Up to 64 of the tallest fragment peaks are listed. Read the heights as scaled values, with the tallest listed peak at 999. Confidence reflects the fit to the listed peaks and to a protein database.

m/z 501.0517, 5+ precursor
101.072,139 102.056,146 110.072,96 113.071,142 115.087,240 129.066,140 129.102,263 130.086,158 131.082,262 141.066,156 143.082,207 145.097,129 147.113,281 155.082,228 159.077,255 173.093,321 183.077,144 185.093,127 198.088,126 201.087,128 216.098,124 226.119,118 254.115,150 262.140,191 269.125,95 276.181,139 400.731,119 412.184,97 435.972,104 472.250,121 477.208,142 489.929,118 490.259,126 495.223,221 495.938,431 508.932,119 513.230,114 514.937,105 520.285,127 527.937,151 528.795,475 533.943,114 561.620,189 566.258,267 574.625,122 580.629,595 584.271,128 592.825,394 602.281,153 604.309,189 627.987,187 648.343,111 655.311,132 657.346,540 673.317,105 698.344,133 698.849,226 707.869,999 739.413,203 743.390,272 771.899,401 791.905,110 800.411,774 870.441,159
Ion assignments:
| m/z | ion |
|---|---|
| 101.07 | imm(Q) |
| 102.06 | a(1)+ |
| 110.07 | imm(H) |
| 115.09 | AA-CO internal |
| 129.07 | AG internal |
| 129.10 | y(1)-H2O+ |
| 130.09 | y(1)-NH3+ |
| 131.08 | GT-CO internal |
| 141.07 | GT-H2O internal |
| 143.08 | AA internal |
| 147.11 | y(1)+ |
| 159.08 | GT internal |
| 173.09 | a(2)+ |
| 183.08 | b(2)-H2O+ |
| 198.09 | GTG-H2O internal |
| 201.09 | b(2)+ |
| 216.10 | GTG internal |
| 226.12 | QP internal |
| 254.12 | b(3)-H2O+ |
| 412.18 | b(5)-H2O+ |
| 472.25 | y(11)+++ |
| 513.23 | b(6)-H2O+ |
| 514.94 | y(13)+++ |
| 520.29 | y(8)-NH3++ |
| 528.80 | y(8)++ |
| 533.94 | y(14)+++ |
| 584.27 | b(7)-H2O+ |
| 592.83 | y(9)++ |
| 602.28 | b(7)+ |
| 648.34 | y(10)-H2O++ |
| 655.31 | b(8)-H2O+ |
| 657.35 | y(10)++ |
| 673.32 | b(8)+ |
| 707.87 | y(11)++ |
| 743.39 | y(12)++ |
| 771.90 | y(13)++ |
| 800.41 | y(14)++ |
| 870.44 | y(16)-H2O++ |
Peptide: EAAGTTAAAGTGGATEQPPRHREHK [90%]
Modified residues: none
Elemental formula: C102H165N37O37
Mass error: +2.2 ppm
Protein match: U4/U6.U5 tri-snRNP-associated protein 1 (SART1, O43290)
Protein's organism: Homo sapiens
Precursor neutral mass: 2500.222 Da
Order taken from the database: E1-A2, A3-A7, A9-T11, P18-H24

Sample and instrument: The sample material stems from Homo sapiens. Recorded for this sample: method: Q Exactive, LC-MS/MS. The enzyme used for digestion was trypsin. Fragmentation used: HCD.